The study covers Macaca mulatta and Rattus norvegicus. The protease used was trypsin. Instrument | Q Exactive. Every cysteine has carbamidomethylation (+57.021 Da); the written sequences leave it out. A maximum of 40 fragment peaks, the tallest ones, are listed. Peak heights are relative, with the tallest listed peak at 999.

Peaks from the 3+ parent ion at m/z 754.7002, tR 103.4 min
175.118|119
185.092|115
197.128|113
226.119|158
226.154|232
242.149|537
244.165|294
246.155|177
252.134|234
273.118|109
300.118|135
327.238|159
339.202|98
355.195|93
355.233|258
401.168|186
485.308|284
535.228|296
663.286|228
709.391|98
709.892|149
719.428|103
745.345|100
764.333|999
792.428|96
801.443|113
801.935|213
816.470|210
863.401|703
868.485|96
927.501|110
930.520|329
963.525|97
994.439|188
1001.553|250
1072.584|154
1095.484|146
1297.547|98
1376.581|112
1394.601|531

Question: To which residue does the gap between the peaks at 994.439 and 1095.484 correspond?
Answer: For a gap of 101.045, the match is threonine (T), with residue mass 101.048.

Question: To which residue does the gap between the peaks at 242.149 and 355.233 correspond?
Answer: The residue matching the gap of 113.084 is leucine or isoleucine (L/I), residue mass 113.084.

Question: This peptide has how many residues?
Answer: Residue count: 21.

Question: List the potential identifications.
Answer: GALILSNAQPSDTMVTQCEAR 0.99

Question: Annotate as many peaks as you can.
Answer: 175.118 -> y1, 185.092 -> int. PS, 226.119 -> int. QP, 242.149 -> b3, 246.155 -> y2, 273.118 -> int. SNA, 300.118 -> int. PSD, 327.238 -> a4, 355.233 -> b4, 401.168 -> int. PSDT, 535.228 -> y4, 663.286 -> y5, 764.333 -> y6, 863.401 -> y7, 868.485 -> b9, 994.439 -> y8, 1095.484 -> y9, 1297.547 -> y11, 1376.581 -> y12-18, 1394.601 -> y12

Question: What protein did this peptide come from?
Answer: Neural cell adhesion molecule L1 (L1CAM, A0A5F8A8K1, Macaca mulatta), residues 523 to 543 (shared; other genes: 1).

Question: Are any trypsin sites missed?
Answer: It has none.

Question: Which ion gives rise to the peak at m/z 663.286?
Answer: m/z 663.286: y5, the last 5 residues (QCEAR), charge 1+.